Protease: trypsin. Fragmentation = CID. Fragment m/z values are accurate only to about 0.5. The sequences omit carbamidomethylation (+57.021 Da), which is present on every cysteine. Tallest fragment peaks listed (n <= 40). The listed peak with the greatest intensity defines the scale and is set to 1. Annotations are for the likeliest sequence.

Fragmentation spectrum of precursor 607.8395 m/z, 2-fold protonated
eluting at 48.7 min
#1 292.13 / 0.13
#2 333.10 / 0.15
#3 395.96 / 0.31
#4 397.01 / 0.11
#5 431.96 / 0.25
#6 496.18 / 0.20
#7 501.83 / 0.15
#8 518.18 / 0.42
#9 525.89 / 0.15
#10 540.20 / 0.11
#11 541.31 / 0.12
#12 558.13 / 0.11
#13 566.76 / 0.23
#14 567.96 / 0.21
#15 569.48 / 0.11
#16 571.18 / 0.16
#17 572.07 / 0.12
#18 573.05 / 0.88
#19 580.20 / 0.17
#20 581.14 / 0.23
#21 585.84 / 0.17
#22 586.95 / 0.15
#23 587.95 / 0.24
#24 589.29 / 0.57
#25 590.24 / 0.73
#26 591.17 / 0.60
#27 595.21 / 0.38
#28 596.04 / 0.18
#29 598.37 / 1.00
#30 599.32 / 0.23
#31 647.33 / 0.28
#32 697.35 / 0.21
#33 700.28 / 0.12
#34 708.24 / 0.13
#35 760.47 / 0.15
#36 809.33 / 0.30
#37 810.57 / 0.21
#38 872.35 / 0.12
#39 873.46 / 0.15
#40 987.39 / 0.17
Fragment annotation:
598.37 → p-H2O++
518.18 → y5+
647.33 → y6+
697.35 → b6+
873.46 → y8+
501.83 → y9++
760.47 → y7+
Shortlist:
- IVELLEGAQSR | 50%
- LVELLEGAQSR | 50%
Mass alone cannot separate the I and L versions.